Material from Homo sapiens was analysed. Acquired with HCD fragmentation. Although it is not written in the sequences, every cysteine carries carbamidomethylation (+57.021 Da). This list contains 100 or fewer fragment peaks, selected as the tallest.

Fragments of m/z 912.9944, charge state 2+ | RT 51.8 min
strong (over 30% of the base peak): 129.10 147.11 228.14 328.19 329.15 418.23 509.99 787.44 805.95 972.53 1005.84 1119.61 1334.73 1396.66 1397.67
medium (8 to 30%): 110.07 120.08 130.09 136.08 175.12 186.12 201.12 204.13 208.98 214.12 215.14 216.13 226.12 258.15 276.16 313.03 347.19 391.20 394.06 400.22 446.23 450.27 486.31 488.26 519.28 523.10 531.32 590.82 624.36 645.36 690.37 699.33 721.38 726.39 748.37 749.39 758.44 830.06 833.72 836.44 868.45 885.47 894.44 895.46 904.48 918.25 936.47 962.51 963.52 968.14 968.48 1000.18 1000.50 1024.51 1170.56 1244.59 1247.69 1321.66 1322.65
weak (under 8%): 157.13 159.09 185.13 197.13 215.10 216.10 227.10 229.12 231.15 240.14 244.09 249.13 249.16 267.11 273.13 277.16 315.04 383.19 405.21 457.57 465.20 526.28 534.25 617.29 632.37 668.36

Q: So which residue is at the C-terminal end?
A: Lysine, written K.

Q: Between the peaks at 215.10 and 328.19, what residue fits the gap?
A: The peaks are 113.09 apart, matching leucine or isoleucine (L/I) with residue mass 113.08.

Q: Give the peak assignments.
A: 147.11 y1, 276.16 y2, 347.19 y3, 418.23 y4, 531.32 y5, 645.36 y6, 758.44 y7, 972.53 y9, 1119.61 y10, 624.36 y11++, 1334.73 y12, 749.39 y13++, 805.95 y14++, 215.10 b2, 328.19 b3, 968.48 b8, 590.82 b10++, 129.10 y1-H2O, 130.09 y1-NH3, 258.15 y2-H2O, 400.22 y4-H2O, 904.48 precursor-NH3++, 391.20 internal KFD, 120.08 imm F, 136.08 imm Y

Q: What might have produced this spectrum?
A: VDIYSKFDVINLAAEK
Estimated probability: 99%